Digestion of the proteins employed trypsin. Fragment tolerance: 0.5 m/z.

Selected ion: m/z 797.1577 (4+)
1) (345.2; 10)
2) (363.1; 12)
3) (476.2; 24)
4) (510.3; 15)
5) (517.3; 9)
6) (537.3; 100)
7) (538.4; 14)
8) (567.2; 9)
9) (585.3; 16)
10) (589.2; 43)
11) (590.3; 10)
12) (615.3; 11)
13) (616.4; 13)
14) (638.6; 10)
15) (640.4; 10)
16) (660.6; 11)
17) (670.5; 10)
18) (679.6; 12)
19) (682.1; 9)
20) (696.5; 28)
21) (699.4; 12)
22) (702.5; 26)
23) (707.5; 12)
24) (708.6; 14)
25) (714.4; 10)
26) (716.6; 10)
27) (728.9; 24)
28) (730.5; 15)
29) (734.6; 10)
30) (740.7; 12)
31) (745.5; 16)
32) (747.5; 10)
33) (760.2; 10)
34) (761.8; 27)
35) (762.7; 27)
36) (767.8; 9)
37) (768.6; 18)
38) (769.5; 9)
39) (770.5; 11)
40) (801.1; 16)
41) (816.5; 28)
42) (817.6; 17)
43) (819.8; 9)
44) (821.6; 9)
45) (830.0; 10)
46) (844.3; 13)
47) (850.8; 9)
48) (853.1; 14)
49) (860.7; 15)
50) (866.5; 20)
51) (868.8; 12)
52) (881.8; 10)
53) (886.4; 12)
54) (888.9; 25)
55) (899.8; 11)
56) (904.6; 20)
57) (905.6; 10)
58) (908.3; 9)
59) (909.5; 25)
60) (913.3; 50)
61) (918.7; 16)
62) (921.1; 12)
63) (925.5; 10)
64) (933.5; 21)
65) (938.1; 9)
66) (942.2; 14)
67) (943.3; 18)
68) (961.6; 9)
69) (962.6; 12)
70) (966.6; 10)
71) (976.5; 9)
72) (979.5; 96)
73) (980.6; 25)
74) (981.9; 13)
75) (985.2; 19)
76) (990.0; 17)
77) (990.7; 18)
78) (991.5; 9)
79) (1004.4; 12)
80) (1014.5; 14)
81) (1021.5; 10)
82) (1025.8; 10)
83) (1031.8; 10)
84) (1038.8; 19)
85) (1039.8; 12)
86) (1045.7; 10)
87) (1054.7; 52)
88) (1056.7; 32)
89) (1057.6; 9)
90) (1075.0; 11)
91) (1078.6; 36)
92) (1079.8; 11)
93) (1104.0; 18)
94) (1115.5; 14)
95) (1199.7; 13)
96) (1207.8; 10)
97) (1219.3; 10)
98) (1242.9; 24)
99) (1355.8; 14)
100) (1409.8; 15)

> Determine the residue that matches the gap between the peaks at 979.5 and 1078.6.
Here the gap is 99.1, a match for valine (V) with its residue mass of 99.1.

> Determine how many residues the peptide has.
It has 29 residues.

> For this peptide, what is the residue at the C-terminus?
Lysine (K).

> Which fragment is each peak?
[(363.1, "y3 +ESK"), (476.2, "y4 +L"), (589.2, "y5 +I"), (702.5, "y6 +I"), (816.5, "y7 +N"), (979.5, "y8 +Y"), (1078.6, "y9 +V"), (1207.8, "y10 +E"), (888.9, "y16²⁺"), (585.3, "b6"), (1014.5, "b9 +EWN"), (925.5, "b18²⁺"), (990.0, "b19²⁺ +E"), (1054.7, "b20²⁺ +E"), (1104.0, "b21²⁺ +V"), (1355.8, "b25²⁺"), (961.6, "y8-H2O"), (567.2, "b6-H2O"), (590.3, "y5 isotope"), (817.6, "y7 isotope"), (980.6, "y8 isotope")]

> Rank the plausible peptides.
AGDEVLEWNGKPLPGATNEEVYNIILESK
Conf.: 0.99
Lower-ranked matches: none close

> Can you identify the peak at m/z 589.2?
The peak at m/z 589.2 is assigned to y5, which represents the last 5 residues (ILESK), charge 1+.

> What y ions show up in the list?
y3, y4, y5, y6, y7, y8, y9, y10 and y16.